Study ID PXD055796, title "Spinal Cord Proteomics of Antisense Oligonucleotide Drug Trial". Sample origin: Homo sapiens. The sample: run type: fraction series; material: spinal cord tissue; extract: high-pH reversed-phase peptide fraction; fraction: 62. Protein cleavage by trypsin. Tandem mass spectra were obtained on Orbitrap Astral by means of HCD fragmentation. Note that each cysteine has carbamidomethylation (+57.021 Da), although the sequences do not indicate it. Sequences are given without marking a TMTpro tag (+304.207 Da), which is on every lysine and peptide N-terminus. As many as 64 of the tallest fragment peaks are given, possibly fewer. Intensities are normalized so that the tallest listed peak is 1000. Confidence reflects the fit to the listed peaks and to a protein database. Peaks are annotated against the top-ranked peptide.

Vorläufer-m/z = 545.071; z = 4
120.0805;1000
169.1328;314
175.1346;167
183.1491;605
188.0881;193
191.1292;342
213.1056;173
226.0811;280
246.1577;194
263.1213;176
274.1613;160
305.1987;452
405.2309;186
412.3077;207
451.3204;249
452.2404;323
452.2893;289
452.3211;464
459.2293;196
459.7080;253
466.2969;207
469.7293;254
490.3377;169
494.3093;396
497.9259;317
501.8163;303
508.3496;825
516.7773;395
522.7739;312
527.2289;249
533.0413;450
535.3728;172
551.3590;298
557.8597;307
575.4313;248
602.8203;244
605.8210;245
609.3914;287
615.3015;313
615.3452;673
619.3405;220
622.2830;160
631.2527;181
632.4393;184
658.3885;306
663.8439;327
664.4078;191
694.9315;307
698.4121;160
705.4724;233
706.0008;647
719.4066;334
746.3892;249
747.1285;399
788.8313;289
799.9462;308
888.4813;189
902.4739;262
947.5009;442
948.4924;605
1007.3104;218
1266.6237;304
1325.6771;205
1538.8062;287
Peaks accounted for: {"451.3204": "y1", "508.3496": "y2", "609.3914": "y3", "305.1987": "y3^2", "452.2893": "b1", "615.3452": "b2", "947.5009": "b5", "246.1577": "y2-NH3^2", "466.2969": "y7-H2O^2", "501.8163": "y8-H2O^2", "664.4078": "y11-NH3^2", "1325.6771": "b10-NH3", "658.3885": "a3", "120.0805": "immonium F"}
Ranking:
#1 FYAFNPLAGGLLTGK [high, 90%]
Molecular formula: C92[13C]14H163N19[15N]4O25
Cleavages seen: 6 of 14
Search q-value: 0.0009
Protein: Aldo-keto reductase family 7 member A3 (AKR7A3, O95154)
Species: Homo sapiens
Precursor neutral mass: 2176.255 Da